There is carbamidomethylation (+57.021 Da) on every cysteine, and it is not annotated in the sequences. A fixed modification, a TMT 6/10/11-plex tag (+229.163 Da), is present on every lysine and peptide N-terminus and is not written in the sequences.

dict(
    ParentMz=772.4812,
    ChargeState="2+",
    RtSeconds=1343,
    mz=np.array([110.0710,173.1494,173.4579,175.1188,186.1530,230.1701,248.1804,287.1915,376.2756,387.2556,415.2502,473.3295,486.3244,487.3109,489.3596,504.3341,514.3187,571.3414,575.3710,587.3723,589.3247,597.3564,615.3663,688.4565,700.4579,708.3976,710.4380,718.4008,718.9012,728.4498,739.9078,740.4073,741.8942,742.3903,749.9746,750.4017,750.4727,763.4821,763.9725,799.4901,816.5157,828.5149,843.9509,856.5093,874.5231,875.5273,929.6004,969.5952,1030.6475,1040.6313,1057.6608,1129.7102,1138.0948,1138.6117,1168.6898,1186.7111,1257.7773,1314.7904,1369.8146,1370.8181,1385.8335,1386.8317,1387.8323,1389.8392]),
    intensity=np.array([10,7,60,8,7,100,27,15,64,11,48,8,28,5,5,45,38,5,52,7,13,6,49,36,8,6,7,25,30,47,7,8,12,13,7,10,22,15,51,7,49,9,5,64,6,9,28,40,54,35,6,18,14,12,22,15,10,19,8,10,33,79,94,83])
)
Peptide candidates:
1) GQVTIQLAQK	99%
Mods: only the fixed ones
Monoisotopic mass: 1542.9499 Da
Explained intensity: 59%
Bonds covered: 9 of 9
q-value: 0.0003
From protein: SUN domain-containing protein 5 (SUN5, Q8TC36)
Precursor neutral mass: 1542.948 Da
Order not fixed by the main ion series: none
Ions assigned: {"y1": 376.2756, "y2": 504.3341, "y3": 575.3710, "y4": 688.4565, "y5": 816.5157, "y6": 929.6004, "y7": 1030.6475, "y8": 1129.7102, "y9": 1257.7773, "b1": 287.1915, "b2": 415.2502, "b3": 514.3187, "b4": 615.3663, "b5": 728.4498, "b6": 856.5093, "b7": 969.5952, "b8": 1040.6313, "b9": 1168.6898, "y2-NH3": 487.3109, "y5-NH3": 799.4901, "b4-H2O": 597.3564, "b5-H2O": 710.4380, "a2": 387.2556, "a3": 486.3244, "a4": 587.3723, "a5": 700.4579, "a6": 828.5149, "parent-H2O++": 763.4821, "parent-NH3++": 763.9725, "intact tag": 230.1701}

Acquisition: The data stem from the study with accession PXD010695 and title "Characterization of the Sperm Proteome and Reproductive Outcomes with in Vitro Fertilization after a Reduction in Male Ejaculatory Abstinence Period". The sample comes from Homo sapiens. Conditions of this sample: material: sperm from semen; clinical group: normal. The proteins had been digested by trypsin. Fragment spectra were generated by HCD and measured on Orbitrap Fusion.